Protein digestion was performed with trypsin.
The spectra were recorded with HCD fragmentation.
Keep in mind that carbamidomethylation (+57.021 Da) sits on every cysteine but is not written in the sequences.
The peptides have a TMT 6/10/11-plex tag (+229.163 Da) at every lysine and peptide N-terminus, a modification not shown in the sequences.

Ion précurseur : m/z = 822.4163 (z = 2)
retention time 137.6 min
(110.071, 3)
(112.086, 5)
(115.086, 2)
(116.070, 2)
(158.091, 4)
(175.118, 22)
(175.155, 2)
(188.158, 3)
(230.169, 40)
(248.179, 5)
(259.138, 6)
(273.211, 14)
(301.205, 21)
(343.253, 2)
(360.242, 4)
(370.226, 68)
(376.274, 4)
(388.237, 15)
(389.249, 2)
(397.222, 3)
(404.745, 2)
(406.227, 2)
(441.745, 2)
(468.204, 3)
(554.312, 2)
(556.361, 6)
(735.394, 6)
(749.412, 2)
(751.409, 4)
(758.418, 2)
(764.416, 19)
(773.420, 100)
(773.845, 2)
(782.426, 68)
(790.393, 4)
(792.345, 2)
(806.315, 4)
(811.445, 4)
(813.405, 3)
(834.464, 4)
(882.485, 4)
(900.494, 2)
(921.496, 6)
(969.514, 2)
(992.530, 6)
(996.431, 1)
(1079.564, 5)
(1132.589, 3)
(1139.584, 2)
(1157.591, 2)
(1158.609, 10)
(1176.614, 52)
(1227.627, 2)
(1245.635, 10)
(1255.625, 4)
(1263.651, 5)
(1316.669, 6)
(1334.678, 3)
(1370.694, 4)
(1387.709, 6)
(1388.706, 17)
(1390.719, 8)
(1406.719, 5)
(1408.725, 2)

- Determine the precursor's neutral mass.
  1642.818 Da. Working: subtract the proton mass 1.00728 from the m/z, then multiply by 2.

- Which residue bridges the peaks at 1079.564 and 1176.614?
  Peak-to-peak difference 97.050; matches proline (P), residue mass 97.053.

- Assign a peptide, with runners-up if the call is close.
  {"AS[Phospho]PSASVASSTLTR": "confident, 99%"}

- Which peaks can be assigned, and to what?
  112.09  immonium R-NH3
158.09  y(1)-NH3
175.12  y(1)
230.17  cleaved tag
259.14  y(2)-NH3
273.21  a(1)
301.21  b(1)
370.23  b(2)-H3PO4
389.25  y(3)
468.20  b(2)
554.31  b(4)-H3PO4
735.39  y(7)
773.42  precursor-H3PO4²⁺
792.35  b(6)-H2O
811.45  b(7)-H3PO4
813.41  precursor-H2O²⁺
834.46  y(8)
882.49  b(8)-H3PO4
921.50  y(9)
969.51  b(9)-H3PO4
992.53  y(10)
1079.56  y(11)
1157.59  b(11)-H3PO4
1158.61  y(12)-H2O
1176.61  y(12)
1245.64  y(13)-H3PO4

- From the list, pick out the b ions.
  b1 and b2.